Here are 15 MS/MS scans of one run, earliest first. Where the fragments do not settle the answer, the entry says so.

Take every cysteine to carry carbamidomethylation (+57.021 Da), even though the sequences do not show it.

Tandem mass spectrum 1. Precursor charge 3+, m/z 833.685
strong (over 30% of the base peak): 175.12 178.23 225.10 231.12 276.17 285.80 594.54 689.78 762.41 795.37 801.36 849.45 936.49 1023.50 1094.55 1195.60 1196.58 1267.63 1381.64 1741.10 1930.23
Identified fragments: 175.12 = y1 +R; 762.41 = y8; 849.45 = y9 +S; 936.49 = y10 +S; 1023.50 = y11 +S; 1094.55 = y12 +A; 1195.60 = y13 +T; 225.10 = b2 +HS; 689.78 = b14-H3PO4++
Plausible peptides:
  HSDSGS(ph)DSKHDATASSSTTAAATAR: 30%
  HSDSGSDS(ph)KHDATASSSTTAAATAR: 30%
  HSDS(ph)GSDSKHDATASSSTTAAATAR: 25%
Species: Mus musculus

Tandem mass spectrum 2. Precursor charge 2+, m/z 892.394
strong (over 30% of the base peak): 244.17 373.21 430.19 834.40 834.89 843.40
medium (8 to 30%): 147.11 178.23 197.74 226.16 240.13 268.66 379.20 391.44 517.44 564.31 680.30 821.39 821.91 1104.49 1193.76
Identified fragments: 147.11 = y1 +K; 244.17 = y2 +P; 680.30 = y6; 430.19 = b4; 1104.49 = b12; 226.16 = y2-H2O; 240.13 = b2-H2O; 843.40 = precursor-H3PO4++
Plausible peptides:
  KEGDGSATTDAAPATS(ph)PK: 55%

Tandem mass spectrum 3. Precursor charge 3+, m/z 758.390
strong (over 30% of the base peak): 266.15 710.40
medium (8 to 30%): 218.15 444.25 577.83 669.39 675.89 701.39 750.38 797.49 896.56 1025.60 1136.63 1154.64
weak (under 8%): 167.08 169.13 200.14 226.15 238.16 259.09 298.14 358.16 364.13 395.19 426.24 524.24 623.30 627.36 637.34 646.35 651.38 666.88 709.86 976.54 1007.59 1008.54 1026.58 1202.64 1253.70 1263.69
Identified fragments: 218.15 = y2 +AK; 444.25 = y4 +PE; 669.39 = y6 +PK; 797.49 = y7 +K; 896.56 = y8 +V; 1025.60 = y9 +E; 1154.64 = y10 +E; 577.83 = y10++; 1253.70 = y11 +V; 627.36 = y11++; 675.89 = y12++ +P; 200.14 = b2 +AK; 426.24 = y4-H2O; 651.38 = y6-H2O; 1007.59 = y9-H2O; 1136.63 = y10-H2O; 666.88 = y12-H2O++; 710.40 = y13-H3PO4++; 750.38 = y13-H2O++; 226.15 = internal PK; 259.09 = internal EE; 298.14 = internal PEA; 358.16 = internal VEE; 364.13 = internal S(ph)PV
Plausible peptides:
  AKSPM(ox)PKS(ph)PVEEVKPKPEAK: 60%
  AKS(ph)PM(ox)PKSPVEEVKPKPEAK: 30%
Species: Mus musculus

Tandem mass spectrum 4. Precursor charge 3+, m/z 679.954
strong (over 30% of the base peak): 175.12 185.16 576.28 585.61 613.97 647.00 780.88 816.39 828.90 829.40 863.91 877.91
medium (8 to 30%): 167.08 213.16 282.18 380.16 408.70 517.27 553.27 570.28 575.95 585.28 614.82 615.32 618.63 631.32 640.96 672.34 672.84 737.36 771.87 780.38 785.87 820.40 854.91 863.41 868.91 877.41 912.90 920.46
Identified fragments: 175.12 = y1 +R; 863.41 = y8
Plausible peptides:
  S(ph)SRVTSGRPS(ph)SGTAGEWR: 10%
  SS(ph)RVTSGRPS(ph)SGTAGEWR: 10%
  S(ph)S(ph)RVTSGRPSSGTAGEWR: 5%
  S(ph)SRVTS(ph)GRPSSGTAGEWR: 5%

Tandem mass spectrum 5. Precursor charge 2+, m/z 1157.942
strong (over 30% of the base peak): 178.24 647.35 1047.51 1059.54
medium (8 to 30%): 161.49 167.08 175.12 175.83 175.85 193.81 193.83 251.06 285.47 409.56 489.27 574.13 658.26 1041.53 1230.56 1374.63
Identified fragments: 175.12 = y1 +R; 489.27 = y4 +SVQ; 647.35 = y6 +SA; 1047.51 = y10; 1230.56 = y12-H3PO4; 1374.63 = y14-H3PO4; 658.26 = b7-H3PO4
Plausible peptides:
  MS(ph)PMGTASGSNS(ph)PTSDSASVQR: 55%
  MSPMGT(ph)ASGSNS(ph)PTSDSASVQR: 10%
  MSPMGTAS(ph)GSNS(ph)PTSDSASVQR: 10%
  MS(ph)PMGTASGS(ph)NSPTSDSASVQR: 10%
Species: Mus musculus

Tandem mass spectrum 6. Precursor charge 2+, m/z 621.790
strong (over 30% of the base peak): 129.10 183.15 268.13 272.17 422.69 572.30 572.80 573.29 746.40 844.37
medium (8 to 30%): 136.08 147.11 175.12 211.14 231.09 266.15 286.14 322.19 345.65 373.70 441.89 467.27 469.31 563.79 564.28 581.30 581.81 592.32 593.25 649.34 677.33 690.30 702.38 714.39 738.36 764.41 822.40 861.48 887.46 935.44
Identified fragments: nothing assigned
Plausible peptides: unknown

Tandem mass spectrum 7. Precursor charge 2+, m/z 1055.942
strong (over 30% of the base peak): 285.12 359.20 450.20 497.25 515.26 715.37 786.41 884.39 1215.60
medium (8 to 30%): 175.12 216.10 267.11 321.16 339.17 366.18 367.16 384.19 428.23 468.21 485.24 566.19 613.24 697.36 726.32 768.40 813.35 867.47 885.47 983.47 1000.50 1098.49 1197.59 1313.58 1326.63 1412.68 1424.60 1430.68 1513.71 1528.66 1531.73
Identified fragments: 175.12 = y1 +R; 359.20 = y3 +PS; 613.24 = y5 +SS(ph); 726.32 = y6 +L; 813.35 = y7 +S; 884.39 = y8 +A; 1313.58 = y12; 1528.66 = y14 +SQ; 216.10 = b2 +QS; 428.23 = y4-H3PO4; 515.26 = y5-H3PO4; 715.37 = y7-H3PO4; 786.41 = y8-H3PO4; 1000.50 = y10-H3PO4; 1215.60 = y12-H3PO4; 1424.60 = y13-NH3; 1430.68 = y14-H3PO4; 1531.73 = y15-H3PO4; 285.12 = b3-H3PO4; 384.19 = b4-H3PO4; 485.24 = b5-H3PO4; 566.19 = b5-NH3
Plausible peptides:
  QSS(ph)VTSQSQDVASLSS(ph)PSR: 85%
  QS(ph)SVTSQSQDVASLSS(ph)PSR: 10%
Species: Mus musculus | Order not fixed by the main ion series: Q1-S2, S3-T5, S6-Q7, S8-V11, S15-S16, P17-S18

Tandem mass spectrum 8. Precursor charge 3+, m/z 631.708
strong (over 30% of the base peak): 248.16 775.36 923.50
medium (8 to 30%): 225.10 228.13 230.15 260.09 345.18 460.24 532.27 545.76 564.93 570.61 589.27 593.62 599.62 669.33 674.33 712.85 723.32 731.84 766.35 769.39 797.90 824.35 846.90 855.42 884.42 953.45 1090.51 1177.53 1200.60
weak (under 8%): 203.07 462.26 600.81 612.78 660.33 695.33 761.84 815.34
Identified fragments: nothing assigned
Plausible peptides: no peptide assigned

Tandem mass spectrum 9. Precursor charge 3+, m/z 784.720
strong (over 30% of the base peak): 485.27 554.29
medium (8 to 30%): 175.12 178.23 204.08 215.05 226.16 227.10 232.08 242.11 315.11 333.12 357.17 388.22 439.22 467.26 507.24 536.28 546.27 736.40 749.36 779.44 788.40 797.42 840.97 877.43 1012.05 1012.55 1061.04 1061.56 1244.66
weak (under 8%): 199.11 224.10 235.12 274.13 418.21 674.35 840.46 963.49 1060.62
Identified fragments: 388.22 = y4; 485.27 = y5 +P; 877.43 = y8 +PKS(ph); 439.22 = y8++; 1061.04 = y20++; 232.08 = b2 +AC; 333.12 = b3 +T; 467.26 = y5-H2O; 554.29 = y6-H3PO4; 779.44 = y8-H3PO4; 1060.62 = y11-H3PO4; 840.46 = y17-H3PO4++; 1012.05 = y20-H3PO4++; 315.11 = b3-H2O; 204.08 = a2; 224.10 = internal PGS-H2O; 226.16 = internal PK; 235.12 = internal PH; 242.11 = internal PGS; 840.97 = y17-H3PO4++ isotope; 1012.55 = y20-H3PO4++ isotope
Plausible peptides:
  ACTLELGPHQSPALPKS(ph)PPGSK: 90%
Species: Mus musculus | Order not fixed by the main ion series: A1-C2, L4-L14, P15-S17, P19-K22

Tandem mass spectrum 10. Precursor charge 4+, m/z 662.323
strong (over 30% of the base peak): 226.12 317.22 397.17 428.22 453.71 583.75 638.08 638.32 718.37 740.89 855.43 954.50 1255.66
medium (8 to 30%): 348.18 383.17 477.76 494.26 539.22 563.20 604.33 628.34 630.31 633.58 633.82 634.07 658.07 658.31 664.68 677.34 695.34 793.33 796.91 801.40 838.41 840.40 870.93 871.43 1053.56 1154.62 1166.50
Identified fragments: 317.22 = y3 +GIK; 604.33 = y6 +ATD; 718.37 = y7 +N; 855.43 = y8 +H; 428.22 = y8++; 954.50 = y9 +V; 477.76 = y9++; 1053.56 = y10 +V; 1154.62 = y11 +T; 1255.66 = y12 +T; 628.34 = y12++; 740.89 = y14++ +PQ; 494.26 = y14+++; 870.93 = y16++ +ME; 793.33 = b7; 397.17 = b7++; 453.71 = b8++ +L; 1166.50 = b10 +ME; 583.75 = b10++; 838.41 = y8-NH3; 796.91 = y15-NH3++; 695.34 = b7-H3PO4; 348.18 = b7-H3PO4++; 658.07 = precursor-NH3++++; 226.12 = internal PQ; 658.31 = precursor-NH3++++ isotope; 871.43 = y16++ isotope
Plausible peptides:
  KS(ph)SSSVHLMEPQTTVVHNATDGIK: 25%
  KSSS(ph)SVHLMEPQTTVVHNATDGIK: 20%
  KSSSS(ph)VHLMEPQTTVVHNATDGIK: 20%
  KSS(ph)SSVHLMEPQTTVVHNATDGIK: 20%
Species: Mus musculus

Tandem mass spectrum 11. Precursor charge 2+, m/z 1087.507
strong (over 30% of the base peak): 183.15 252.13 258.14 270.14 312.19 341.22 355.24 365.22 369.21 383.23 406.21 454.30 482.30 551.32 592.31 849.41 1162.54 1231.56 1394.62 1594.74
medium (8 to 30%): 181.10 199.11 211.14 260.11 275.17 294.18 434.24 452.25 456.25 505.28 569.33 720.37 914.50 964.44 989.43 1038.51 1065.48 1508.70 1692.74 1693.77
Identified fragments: 275.17 = y2 +QK; 406.21 = y3 +M; 505.28 = y4 +V; 592.31 = y5 +S; 720.37 = y6 +Q; 849.41 = y7 +E; 964.44 = y8 +D; 1065.48 = y9 +T; 1162.54 = y10 +P; 211.14 = b2 +LP; 312.19 = b3 +T; 383.23 = b4 +A; 482.30 = b5 +V; 569.33 = b6 +S; 258.14 = y2-NH3; 1231.56 = y11-H3PO4; 1394.62 = y12-H3PO4; 1594.74 = y14-H3PO4; 294.18 = b3-H2O; 365.22 = b4-H2O; 551.32 = b6-H2O; 914.50 = b9-H3PO4; 183.15 = a2; 355.24 = a4; 454.30 = a5; 1038.51 = precursor-H3PO4++; 181.10 = internal PT-H2O; 199.11 = internal PT; 252.13 = internal PTA-H2O; 260.11 = internal MQ; 270.14 = internal PTA; 369.21 = internal PTAV; 456.25 = internal PTAVS
Plausible peptides:
  LPTAVSLYS(ph)PTDEQSVMQK: 99%
Species: Mus musculus | Order not fixed by the main ion series: L1-P2, L7-S9, Q18-K19

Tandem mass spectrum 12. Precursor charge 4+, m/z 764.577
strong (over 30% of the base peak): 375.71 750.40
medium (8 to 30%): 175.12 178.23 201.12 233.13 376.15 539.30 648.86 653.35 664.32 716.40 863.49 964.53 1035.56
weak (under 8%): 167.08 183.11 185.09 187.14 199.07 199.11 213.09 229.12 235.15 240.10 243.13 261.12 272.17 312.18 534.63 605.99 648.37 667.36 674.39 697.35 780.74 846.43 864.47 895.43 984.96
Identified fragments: 175.12 = y1 +R; 312.18 = y2 +H; 539.30 = y4 +QV; 653.35 = y5 +N; 750.40 = y6 +P; 375.71 = y6++; 863.49 = y7 +L; 964.53 = y8 +T; 1035.56 = y9 +A; 229.12 = b2 +LD; 201.12 = a2; 185.09 = internal DP-CO; 213.09 = internal DP; 233.13 = internal PY-CO; 261.12 = internal PY; 376.15 = internal DPY
Plausible peptides:
  LDPYDSS(ph)EDDKEY(ph)VGFATLPNQVHR: 25%
  LDPYDS(ph)SEDDKEY(ph)VGFATLPNQVHR: 25%
  LDPYDS(ph)S(ph)EDDKEYVGFATLPNQVHR: 20%
  LDPY(ph)DSS(ph)EDDKEYVGFATLPNQVHR: 10%

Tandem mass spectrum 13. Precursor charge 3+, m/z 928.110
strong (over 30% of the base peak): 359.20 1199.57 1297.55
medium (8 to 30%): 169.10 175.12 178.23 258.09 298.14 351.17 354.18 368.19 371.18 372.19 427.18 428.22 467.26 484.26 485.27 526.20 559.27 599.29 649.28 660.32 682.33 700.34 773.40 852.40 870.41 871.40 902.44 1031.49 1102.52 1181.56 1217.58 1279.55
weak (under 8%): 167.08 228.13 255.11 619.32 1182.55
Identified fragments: 175.12 = y1 +R; 359.20 = y3 +PS; 526.20 = y4 +S(ph); 1297.55 = y11; 649.28 = y11++; 852.40 = y23+++; 228.13 = b2 +LN; 485.27 = b5 +GTV; 428.22 = y4-H3PO4; 559.27 = y5-H3PO4; 660.32 = y6-H3PO4; 773.40 = y7-H3PO4; 427.18 = y7-H2O++; 902.44 = y8-H3PO4; 1031.49 = y9-H3PO4; 1102.52 = y10-H3PO4; 1199.57 = y11-H3PO4; 1279.55 = y11-H2O; 368.19 = b4-H2O; 467.26 = b5-H2O; 169.10 = internal PA; 258.09 = internal PC; 298.14 = internal PAE; 371.18 = internal PCL; 372.19 = internal NGTV; 484.26 = internal PCLL; 599.29 = internal PCLLD; 700.34 = internal PCLLDT
Plausible peptides:
  LNGTVPCLLDTSTIPAEELTMS(ph)PSR: 98%
Species: Mus musculus | Order not fixed by the main ion series: L1-N2, G3-V5, P6-I14, P15-M21, P23-S24

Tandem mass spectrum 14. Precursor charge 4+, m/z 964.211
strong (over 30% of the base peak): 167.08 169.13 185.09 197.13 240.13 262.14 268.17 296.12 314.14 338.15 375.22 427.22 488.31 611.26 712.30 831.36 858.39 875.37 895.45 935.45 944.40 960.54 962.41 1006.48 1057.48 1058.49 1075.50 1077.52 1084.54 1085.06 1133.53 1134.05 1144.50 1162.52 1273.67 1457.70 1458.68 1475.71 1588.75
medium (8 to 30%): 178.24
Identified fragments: 262.14 = y2 +DK; 375.22 = y3 +I; 488.31 = y4 +I; 960.54 = y8; 1273.67 = y11 +PES; 1133.53 = y20++; 338.15 = b3 +AEH; 611.26 = b5 +IC; 712.30 = b6 +T; 875.37 = b7 +Y; 962.41 = b8 +S; 1075.50 = b9 +L; 1162.52 = b10 +S; 1588.75 = b14; 1457.70 = y13-H3PO4; 1084.54 = y20-H3PO4++; 944.40 = b8-H2O; 1057.48 = b9-H2O; 1144.50 = b10-H2O; 167.08 = internal SP-H2O; 169.13 = internal PV-CO; 185.09 = internal SP; 197.13 = internal PV; 268.17 = internal PVA; 296.12 = internal PSE-H2O; 314.14 = internal PSE; 1058.49 = b9-H2O isotope
Plausible peptides:
  AEHICTYSLSPSELPVASVEKDS(ph)PESPFEVIIDK: 45%
  AEHICTYSLSPSELPVAS(ph)VEKDSPESPFEVIIDK: 40%
Species: Mus musculus

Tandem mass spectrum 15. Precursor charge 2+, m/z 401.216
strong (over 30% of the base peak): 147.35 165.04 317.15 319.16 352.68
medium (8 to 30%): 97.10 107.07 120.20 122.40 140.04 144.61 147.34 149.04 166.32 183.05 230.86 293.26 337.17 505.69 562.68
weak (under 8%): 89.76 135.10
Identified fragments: nothing assigned
Plausible peptides: no reliable match

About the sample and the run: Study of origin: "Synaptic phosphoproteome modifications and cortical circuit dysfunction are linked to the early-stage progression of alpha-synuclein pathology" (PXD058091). Sample origin: Mus musculus. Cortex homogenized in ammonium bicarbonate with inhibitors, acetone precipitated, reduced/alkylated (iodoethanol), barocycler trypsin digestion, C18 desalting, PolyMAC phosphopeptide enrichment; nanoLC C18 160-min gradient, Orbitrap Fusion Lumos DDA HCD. Conditions of this sample: strain: C57; material: sensorimotor cortex homogenate; treatment: monomeric alpha-synuclein (control); time: 3 months post-injection; extract: phosphopeptide enrichment (PolyMAC). Proteins were subjected to digestion with trypsin. The peptide ions were fragmented by HCD; the mass spectrometer was Orbitrap Fusion Lumos.